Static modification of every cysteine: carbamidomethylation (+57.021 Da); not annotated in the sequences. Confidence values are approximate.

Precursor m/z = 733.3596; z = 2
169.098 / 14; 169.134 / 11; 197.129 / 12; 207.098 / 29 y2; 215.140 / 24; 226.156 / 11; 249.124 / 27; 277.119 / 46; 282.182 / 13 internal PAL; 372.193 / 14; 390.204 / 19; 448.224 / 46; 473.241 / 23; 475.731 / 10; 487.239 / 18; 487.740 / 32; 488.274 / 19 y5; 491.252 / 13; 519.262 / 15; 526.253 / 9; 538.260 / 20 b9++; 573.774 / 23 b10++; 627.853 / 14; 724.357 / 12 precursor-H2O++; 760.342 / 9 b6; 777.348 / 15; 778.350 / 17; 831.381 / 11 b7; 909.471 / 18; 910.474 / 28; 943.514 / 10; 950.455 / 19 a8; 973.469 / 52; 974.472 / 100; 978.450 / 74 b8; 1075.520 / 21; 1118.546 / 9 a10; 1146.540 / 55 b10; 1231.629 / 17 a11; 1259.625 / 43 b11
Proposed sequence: SCEQVRAFPALTS, almost certain
Formula: C62H100N18O21S | Monoisotopic mass: 1464.7031 Da | Precursor mass error: +1.0 ppm | Explained intensity: 36% | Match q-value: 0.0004 | Protein: Monocyte differentiation antigen CD14 (CD14, P08571) | Position in protein: 186-198 | Taxon: Homo sapiens | Measured neutral mass: 1464.705 Da | Peptide ends: one end was not made by the enzyme | Order not fixed by the main ion series: S1-R6, T12-S13

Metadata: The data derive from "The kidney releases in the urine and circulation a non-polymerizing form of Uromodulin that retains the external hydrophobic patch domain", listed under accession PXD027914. Biological source: Homo sapiens. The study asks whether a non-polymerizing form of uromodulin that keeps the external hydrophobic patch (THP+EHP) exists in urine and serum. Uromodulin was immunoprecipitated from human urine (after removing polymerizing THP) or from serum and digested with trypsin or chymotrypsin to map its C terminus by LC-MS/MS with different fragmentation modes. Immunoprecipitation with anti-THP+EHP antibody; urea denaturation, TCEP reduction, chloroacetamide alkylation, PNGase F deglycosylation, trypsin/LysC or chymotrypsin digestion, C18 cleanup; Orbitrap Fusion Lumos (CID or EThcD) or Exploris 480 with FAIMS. Sample conditions: method: Orbitrap Fusion Lumos, chymotrypsin digest, EThcD. Digestion protease: chymotrypsin. Fragmentation used: HCD.